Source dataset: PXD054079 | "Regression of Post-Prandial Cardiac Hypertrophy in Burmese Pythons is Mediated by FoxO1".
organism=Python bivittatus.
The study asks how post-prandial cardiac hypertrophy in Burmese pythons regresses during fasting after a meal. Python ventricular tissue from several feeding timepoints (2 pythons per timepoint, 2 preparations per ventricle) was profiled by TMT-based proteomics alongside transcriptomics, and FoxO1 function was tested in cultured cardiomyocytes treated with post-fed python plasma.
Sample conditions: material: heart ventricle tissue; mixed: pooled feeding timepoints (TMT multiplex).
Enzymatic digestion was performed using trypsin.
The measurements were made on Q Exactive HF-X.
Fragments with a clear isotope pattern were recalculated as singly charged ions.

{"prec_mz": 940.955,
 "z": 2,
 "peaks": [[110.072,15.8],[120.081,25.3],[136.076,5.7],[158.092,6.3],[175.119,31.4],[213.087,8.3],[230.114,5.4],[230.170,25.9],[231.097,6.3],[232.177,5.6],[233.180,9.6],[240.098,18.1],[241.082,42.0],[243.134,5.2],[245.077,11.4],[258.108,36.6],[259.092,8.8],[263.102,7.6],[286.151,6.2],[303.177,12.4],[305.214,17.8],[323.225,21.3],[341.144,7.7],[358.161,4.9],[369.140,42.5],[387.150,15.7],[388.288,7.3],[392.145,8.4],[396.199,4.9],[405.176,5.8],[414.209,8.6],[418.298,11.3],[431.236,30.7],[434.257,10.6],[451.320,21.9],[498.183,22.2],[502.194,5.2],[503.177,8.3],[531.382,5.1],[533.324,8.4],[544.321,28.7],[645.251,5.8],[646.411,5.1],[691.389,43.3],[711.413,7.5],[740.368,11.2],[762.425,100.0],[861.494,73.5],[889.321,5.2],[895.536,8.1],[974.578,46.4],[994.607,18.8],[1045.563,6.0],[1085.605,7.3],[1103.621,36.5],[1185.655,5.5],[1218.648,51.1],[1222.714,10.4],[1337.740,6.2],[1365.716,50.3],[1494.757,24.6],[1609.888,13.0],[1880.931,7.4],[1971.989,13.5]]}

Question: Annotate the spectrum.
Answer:
175.119  y1 +R
303.177  y2 +Q
431.236  y3 +Q
544.321  y4 +I
691.389  y5 +F
762.425  y6 +A
861.494  y7 +V
974.578  y8 +L
1103.621  y9 +E
1218.648  y10 +D
1365.716  y11 +F
1494.757  y12 +E
259.092  b2 +EE
387.150  b3 +Q
158.092  y1-NH3
286.151  y2-NH3
414.209  y3-NH3
1085.605  y9-H2O
241.082  b2-H2O
369.140  b3-H2O
498.183  b4-H2O
645.251  b5-H2O
889.321  b7-H2O
231.097  a2
230.114  int(EQ-CO)
240.098  int(EQ-H2O)
243.134  int(EL)
245.077  int(DE)
258.108  int(EQ)
263.102  int(FD)
358.161  int(DEL)
392.145  int(EFD)
405.176  int(QEF)
120.081  immonium F

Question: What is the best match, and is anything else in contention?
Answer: EEQEFDELVAFIQQR, confident

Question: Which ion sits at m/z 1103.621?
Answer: At m/z 1103.621 the ion is y9, which denotes the last 9 residues (ELVAFIQQR), charge 1+.

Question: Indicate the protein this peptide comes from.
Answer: Titin (TTN, A0A9F5I8Y1), residues 8185 to 8199.